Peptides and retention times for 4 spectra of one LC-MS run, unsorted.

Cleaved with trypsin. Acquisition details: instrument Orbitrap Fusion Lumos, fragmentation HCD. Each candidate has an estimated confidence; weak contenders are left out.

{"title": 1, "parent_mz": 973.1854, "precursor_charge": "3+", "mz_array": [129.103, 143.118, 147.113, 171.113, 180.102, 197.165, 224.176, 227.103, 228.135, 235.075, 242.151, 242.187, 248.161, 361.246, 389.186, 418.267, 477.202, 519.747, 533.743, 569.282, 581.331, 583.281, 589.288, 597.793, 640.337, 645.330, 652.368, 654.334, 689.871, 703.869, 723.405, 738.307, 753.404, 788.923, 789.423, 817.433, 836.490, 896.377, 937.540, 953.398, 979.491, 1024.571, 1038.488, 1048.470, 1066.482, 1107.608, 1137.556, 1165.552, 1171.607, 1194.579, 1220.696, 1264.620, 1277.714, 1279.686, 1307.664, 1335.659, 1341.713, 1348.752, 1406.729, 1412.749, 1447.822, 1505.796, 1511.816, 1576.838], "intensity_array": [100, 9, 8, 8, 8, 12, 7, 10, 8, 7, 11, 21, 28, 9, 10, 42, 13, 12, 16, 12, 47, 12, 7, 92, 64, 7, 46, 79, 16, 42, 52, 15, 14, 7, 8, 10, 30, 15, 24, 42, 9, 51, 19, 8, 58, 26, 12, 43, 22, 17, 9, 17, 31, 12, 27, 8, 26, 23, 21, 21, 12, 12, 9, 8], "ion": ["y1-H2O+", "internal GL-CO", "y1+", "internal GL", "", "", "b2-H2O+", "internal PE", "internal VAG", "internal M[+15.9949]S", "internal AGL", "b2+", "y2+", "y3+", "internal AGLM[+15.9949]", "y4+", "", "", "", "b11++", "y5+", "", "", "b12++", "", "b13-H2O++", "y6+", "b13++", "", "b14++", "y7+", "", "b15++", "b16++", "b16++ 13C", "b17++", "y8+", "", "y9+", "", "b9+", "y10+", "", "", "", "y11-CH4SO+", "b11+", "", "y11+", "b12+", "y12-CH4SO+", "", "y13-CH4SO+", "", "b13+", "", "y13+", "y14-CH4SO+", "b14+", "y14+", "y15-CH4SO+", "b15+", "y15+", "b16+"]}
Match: KLPETGTHDSAGLVVAGLM[+15.9949]STLAAYGLTK, probability 99%
Elution time: 87.6 minutes

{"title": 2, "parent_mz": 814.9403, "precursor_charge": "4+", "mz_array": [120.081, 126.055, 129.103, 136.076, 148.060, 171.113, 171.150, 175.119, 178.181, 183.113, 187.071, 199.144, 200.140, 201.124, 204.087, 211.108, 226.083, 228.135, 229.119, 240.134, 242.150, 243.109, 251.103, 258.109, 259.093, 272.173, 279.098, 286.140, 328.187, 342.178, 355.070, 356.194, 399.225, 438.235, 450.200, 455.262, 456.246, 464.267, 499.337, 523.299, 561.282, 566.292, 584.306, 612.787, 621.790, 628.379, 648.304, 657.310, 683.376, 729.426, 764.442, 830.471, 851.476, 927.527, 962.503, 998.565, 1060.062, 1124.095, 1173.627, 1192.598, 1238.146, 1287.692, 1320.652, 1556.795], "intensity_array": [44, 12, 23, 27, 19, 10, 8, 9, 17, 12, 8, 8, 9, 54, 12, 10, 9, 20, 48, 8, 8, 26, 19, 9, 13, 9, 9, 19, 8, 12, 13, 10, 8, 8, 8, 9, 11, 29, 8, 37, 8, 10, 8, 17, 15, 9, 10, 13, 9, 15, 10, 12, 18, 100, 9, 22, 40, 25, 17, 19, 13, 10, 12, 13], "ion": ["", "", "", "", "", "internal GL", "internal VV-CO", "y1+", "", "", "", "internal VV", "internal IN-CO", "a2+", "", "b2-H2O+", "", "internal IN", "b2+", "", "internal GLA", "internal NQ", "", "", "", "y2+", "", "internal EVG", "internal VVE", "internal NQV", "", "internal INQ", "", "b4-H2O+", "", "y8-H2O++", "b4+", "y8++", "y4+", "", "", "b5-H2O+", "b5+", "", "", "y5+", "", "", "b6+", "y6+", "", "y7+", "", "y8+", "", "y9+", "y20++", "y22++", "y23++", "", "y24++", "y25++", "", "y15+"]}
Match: EVINQVVEVGAPVTHKGDESGLAPTTEVKPR, probability 99%
Elution time: 86.3 minutes

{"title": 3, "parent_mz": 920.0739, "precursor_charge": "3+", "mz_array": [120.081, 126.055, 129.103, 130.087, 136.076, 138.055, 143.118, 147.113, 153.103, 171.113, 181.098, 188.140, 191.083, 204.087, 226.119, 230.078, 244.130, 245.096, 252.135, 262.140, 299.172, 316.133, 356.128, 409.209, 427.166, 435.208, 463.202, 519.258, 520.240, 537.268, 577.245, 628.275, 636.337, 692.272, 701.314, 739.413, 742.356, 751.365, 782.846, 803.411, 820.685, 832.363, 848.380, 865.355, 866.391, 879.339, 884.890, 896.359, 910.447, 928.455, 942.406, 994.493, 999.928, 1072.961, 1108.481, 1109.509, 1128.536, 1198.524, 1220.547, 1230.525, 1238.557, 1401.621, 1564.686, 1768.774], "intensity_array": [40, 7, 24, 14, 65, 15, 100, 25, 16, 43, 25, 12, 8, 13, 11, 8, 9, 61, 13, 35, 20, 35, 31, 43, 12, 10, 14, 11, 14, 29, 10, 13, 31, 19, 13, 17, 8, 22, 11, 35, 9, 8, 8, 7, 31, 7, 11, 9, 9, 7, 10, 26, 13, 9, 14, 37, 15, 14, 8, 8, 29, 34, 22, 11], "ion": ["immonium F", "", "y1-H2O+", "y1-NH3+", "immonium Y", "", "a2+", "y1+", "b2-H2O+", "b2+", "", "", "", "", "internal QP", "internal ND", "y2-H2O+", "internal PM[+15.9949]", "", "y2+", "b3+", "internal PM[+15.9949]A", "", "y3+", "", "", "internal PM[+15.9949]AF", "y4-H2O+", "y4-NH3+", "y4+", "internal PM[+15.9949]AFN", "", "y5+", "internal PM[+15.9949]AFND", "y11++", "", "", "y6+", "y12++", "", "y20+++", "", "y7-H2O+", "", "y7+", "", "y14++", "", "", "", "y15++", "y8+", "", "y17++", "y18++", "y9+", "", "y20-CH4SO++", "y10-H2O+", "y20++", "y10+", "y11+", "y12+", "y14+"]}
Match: GLQPM[+15.9949]AFNDGFYYEDKDDVQFDK, probability 99%
Elution time: 70.7 minutes

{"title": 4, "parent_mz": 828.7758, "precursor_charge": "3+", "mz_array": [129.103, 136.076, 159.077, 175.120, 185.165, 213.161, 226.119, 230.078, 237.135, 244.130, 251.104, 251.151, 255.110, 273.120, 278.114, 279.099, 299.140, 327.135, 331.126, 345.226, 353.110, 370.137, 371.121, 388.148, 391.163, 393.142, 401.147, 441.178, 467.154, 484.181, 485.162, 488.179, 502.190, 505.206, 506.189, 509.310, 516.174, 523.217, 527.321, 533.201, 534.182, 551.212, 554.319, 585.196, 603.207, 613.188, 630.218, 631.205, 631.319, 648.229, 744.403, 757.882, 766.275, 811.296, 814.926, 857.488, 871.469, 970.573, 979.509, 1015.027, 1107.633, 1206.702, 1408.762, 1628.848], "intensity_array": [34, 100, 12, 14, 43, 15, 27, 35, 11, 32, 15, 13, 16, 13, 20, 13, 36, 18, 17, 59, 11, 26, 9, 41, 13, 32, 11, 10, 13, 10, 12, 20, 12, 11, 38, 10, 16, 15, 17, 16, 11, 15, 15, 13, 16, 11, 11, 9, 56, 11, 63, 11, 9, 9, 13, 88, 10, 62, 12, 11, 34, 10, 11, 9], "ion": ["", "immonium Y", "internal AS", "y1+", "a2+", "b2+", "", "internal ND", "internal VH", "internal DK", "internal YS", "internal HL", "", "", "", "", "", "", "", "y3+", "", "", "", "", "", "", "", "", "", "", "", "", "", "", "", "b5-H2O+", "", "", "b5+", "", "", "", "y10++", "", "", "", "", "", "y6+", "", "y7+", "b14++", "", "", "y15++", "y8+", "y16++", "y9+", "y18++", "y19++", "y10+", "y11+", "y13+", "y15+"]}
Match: IVDKASELGYSDVHLLLGNDGLR, probability 99%
Elution time: 73.6 minutes